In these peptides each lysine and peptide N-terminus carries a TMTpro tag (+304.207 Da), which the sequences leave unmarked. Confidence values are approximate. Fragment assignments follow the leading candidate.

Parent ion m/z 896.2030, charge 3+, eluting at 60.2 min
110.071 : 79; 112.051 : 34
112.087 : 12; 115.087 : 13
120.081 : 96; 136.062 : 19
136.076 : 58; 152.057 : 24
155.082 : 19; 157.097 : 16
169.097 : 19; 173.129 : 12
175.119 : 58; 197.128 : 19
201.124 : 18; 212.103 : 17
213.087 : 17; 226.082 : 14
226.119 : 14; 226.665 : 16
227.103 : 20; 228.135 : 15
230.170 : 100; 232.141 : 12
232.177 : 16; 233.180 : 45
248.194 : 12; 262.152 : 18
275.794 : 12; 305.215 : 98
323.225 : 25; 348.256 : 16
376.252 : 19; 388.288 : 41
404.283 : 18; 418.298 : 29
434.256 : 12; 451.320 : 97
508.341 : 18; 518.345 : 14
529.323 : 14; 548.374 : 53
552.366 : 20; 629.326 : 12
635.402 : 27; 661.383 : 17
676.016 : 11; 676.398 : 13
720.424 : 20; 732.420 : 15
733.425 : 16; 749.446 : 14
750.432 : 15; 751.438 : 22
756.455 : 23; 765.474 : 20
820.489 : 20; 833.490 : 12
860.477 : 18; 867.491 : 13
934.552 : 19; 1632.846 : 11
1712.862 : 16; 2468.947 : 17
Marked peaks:
ion	m/z
y1	451.320
y2	548.374
y3	635.402
y4	750.432
y6	934.552
b1	376.252
b5++	518.345
b9++	756.455
b10++	820.489
y4-H2O	732.420
a1	348.256
imm. F	120.081
cleaved tag	305.215
What it could be:
  AGGKILTFDQLALDSPK	0.99
PTMs: only the fixed ones
Elemental formula: C104[13C]21H207N23[15N]6O34
Theoretical neutral mass: 2685.5887 Da
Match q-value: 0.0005
Protein: Large ribosomal subunit protein eL18 (RPL18, Q07020)
Organism: Homo sapiens
Residues whose order the peaks leave open: G2-I5, L6-D9, A12-L13

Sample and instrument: Biological source: Homo sapiens. Recorded for this sample: strain: LNCaP; material: nuclear lysate. The protein sample was treated with trypsin for digestion. Fragmentation: HCD; instrument: Orbitrap Exploris 480.